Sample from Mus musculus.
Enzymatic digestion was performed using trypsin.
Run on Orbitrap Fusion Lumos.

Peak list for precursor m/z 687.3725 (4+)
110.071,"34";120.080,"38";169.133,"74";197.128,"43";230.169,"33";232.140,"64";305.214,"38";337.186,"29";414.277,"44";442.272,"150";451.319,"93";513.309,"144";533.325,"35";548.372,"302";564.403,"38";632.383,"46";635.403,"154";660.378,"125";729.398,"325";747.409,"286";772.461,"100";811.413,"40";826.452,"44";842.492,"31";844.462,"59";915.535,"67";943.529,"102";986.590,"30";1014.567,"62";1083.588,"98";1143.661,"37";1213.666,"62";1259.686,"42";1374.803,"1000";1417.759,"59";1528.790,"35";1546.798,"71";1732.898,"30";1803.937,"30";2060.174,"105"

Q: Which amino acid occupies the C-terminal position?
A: It is lysine (K).

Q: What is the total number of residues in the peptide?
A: The peptide is 21 residues long.

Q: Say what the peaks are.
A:
mz,ion
451.319,y1 +K[+304.2071]
548.372,y2 +P
635.403,y3 +S
772.461,y4 +H
986.590,y6 +TL
1259.686,y9 +SGE
1417.759,y11 +SA
1546.798,y12 +E
1732.898,y14 +SV
1803.937,y15 +A
442.272,b1 +[+304.2071]-H
513.309,b2 +A
660.378,b3 +F
747.409,b4 +S
844.462,b5 +P
943.529,b6 +V
1014.567,b7 +A
1528.790,y12-H2O
729.398,b4-H2O
826.452,b5-H2O
1083.588,b8-H2O
414.277,a1
632.383,a3
915.535,a6
169.133,internal-PV-CO
197.128,internal-PV
110.071,imm H
120.080,imm F
305.214,whole tag

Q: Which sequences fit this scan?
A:
  [+304.2071]-HAFSPVASVESASGETLHSPK[+304.2071] (confidence 0.99)

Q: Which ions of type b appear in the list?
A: b1, b2, b3, b4, b5, b6 and b7.